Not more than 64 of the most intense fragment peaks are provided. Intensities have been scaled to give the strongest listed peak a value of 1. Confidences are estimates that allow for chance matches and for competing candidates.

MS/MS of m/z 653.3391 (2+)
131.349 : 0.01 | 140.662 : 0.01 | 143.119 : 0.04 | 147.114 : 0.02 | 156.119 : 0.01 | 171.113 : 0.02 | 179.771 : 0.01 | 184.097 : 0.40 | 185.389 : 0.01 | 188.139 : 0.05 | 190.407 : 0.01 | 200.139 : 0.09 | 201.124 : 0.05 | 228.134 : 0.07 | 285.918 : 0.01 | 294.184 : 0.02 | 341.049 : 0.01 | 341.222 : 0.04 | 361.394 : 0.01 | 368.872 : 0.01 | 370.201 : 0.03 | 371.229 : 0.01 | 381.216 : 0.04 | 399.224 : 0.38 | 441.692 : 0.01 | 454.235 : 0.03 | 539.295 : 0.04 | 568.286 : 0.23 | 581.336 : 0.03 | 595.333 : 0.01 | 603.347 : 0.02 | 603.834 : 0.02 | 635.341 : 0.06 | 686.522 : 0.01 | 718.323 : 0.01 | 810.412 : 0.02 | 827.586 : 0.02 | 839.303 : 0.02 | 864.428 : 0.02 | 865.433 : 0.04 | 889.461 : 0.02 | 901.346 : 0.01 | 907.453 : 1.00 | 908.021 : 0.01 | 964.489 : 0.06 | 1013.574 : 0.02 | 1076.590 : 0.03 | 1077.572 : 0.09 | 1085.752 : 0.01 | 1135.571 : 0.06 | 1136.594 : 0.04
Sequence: GLK[Succinyl]PNDTVSFK
Probability: 90%
Mods: succinylation on K3; Calculated monoisotopic mass: 1304.6612 Da; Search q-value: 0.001; Organism: Saccharomyces cerevisiae; Neutral mass: 1304.664 Da
Peaks accounted for: a2 143.119, y1 147.114, b2 171.113, int(TV) 201.124, y2 294.184, a3 371.229, y3 381.216, b3 399.224, y8(2+) 454.235, y9(2+) 568.286, y5 581.336, y7 810.412, y8-H2O 889.461, y8 907.453, y9 1135.571

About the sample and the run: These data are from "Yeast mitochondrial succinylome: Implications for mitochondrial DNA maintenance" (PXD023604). The sample analysed here came from Saccharomyces cerevisiae. Conditions of this sample: material: mitochondria (mitoplasts); genotype: wild type; extract: anti-succinyllysine enrichment. Proteolysis was carried out with trypsin. Instrument used: LTQ Orbitrap Elite. Fragmentation used: HCD.